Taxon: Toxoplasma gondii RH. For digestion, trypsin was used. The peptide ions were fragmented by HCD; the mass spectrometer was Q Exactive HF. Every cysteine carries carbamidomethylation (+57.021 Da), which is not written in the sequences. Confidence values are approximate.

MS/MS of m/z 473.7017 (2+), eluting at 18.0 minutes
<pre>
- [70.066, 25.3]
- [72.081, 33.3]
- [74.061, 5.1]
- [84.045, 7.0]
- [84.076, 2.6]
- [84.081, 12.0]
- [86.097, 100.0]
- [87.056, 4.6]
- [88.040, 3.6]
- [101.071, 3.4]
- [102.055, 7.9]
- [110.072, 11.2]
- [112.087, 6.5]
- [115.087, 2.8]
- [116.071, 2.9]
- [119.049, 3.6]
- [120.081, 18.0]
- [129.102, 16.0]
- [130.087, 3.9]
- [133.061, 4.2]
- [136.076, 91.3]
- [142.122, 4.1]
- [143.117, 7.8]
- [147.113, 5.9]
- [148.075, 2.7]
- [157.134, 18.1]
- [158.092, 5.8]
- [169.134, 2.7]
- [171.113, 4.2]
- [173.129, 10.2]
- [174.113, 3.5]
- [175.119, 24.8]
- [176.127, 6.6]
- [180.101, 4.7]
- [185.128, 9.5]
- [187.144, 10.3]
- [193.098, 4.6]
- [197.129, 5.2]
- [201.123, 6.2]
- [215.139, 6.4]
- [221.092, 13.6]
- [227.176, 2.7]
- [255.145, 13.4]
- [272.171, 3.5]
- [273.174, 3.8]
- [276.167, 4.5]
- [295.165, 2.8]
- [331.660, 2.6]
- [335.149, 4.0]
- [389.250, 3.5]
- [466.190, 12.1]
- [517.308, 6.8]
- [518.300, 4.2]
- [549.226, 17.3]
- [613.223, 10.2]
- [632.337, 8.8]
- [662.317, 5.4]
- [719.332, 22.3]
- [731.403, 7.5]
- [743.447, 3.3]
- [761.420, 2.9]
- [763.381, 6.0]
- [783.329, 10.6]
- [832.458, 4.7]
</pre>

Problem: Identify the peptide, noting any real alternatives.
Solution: YGLM[Oxidation]MCR [very high]

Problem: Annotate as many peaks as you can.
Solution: 86.097 (immonium L/I) | 112.087 (immonium R-NH3) | 136.076 (immonium Y) | 143.117 (internal-GL-CO) | 158.092 (y1-NH3) | 171.113 (internal-GL) | 175.119 (y1) | 193.098 (a2) | 221.092 (b2) | 335.149 (y2) | 466.190 (y3) | 549.226 (y4-CH4SO) | 613.223 (y4) | 719.332 (y6-CH4SO) | 783.329 (y6)